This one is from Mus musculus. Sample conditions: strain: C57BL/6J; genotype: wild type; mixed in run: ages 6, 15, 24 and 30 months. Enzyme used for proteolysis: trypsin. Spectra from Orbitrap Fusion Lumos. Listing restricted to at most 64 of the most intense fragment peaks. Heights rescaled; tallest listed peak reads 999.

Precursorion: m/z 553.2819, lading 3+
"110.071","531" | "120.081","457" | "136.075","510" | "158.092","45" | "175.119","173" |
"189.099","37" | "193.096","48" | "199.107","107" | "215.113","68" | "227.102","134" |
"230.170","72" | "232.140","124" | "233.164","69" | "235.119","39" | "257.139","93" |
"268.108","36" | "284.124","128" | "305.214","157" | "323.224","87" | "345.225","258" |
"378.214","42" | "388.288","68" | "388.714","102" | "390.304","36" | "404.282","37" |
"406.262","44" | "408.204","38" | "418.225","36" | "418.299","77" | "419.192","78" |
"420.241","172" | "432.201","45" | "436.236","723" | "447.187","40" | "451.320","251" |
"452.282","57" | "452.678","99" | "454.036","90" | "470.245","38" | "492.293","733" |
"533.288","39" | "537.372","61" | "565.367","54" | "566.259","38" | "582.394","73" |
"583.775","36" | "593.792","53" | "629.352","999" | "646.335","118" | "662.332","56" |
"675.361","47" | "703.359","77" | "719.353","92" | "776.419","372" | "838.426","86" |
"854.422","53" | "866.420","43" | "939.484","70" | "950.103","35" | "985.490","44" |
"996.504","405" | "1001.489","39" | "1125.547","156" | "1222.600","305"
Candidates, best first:
1. (tmtpro)-DP(ox)EGYFHFIGR (30%)
Measured neutral mass: 1656.824 Da
Explained peaks:
  629.352 y5
  492.293 y4
  110.071 immonium H
  136.075 immonium Y
  120.081 immonium F
  996.504 y8
  776.419 y6
  345.225 y3
  175.119 y1
  420.241 b1
  305.214 intact tag
  1125.547 y9
  232.140 y2
  388.714 y6^2
  719.353 b4
  939.484 y7
  215.113 y2-NH3
  662.332 b3
  158.092 y1-NH3
  432.201 int. FHF
  533.288 b2
  470.245 y7^2
  583.775 b7^2